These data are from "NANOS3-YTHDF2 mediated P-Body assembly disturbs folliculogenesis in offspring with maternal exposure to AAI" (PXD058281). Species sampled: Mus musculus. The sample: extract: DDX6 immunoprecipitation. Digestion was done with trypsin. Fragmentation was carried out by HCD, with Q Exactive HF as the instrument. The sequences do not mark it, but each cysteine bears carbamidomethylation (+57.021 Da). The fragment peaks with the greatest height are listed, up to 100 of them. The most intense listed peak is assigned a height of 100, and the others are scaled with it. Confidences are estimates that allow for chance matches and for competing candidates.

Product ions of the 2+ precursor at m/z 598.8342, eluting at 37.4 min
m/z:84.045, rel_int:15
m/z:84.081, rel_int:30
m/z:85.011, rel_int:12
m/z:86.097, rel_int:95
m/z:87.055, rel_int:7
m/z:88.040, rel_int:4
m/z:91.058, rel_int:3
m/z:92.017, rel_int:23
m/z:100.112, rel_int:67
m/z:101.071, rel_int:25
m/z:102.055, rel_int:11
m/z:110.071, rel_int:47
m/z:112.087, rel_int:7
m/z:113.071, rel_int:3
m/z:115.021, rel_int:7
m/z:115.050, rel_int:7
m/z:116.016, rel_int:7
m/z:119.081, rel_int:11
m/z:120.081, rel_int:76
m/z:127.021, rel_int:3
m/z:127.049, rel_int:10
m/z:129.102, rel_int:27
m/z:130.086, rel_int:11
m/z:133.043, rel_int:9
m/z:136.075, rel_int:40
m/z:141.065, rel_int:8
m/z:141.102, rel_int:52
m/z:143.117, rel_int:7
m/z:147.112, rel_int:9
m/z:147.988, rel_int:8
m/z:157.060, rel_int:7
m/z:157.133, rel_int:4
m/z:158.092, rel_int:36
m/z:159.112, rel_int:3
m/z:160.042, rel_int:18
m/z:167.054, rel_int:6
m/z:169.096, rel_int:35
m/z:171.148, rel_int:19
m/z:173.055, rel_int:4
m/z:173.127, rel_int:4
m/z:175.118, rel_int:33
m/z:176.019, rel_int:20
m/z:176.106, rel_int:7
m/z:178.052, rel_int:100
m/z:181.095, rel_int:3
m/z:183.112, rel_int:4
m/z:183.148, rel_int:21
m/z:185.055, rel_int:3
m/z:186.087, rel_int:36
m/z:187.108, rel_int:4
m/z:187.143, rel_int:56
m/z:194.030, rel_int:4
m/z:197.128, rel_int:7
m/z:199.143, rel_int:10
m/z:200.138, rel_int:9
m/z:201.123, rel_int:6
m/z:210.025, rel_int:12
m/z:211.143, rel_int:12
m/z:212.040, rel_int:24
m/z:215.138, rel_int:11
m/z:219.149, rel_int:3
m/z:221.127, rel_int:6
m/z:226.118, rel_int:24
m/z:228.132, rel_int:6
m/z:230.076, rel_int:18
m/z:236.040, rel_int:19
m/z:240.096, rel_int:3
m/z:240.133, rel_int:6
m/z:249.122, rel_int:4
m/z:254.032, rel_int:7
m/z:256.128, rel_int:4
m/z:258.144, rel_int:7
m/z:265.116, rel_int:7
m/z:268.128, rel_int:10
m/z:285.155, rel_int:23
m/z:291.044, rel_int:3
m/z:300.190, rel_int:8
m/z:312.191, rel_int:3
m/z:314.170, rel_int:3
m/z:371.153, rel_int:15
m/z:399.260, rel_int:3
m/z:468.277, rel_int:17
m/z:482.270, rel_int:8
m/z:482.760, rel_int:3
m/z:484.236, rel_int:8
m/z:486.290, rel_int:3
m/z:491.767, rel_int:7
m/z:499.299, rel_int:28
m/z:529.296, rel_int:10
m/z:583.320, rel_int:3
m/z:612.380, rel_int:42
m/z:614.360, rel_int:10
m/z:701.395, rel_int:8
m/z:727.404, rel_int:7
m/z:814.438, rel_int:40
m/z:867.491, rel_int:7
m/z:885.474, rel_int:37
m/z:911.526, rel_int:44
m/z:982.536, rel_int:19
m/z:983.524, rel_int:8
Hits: {"TIPASDLPQVR": "99%"}
Precursor mass error: -1.9 ppm
Matched intensity: 30%
Protein: Unconventional myosin-Id (Myo1d, Q5SYD0)
Protein's organism: Mus musculus
Neutral mass: 1195.654 Da
Order not fixed by the main ion series: T1-I2, P8-V10
Peak labels:
84.05 → immonium Q-NH3
86.10 → immonium L/I
88.04 → immonium D
101.07 → immonium Q
112.09 → immonium R-NH3
158.09 → y1-NH3
175.12 → y1
187.14 → a2
197.13 → b2-H2O
215.14 → b2
256.13 → int. PAS
312.19 → b3
371.15 → int. PASD
482.27 → y4-NH3
482.76 → y9-H2O 2+
484.24 → int. PASDL
491.77 → y9 2+
499.30 → y4
612.38 → y5
727.40 → y6
814.44 → y7
885.47 → y8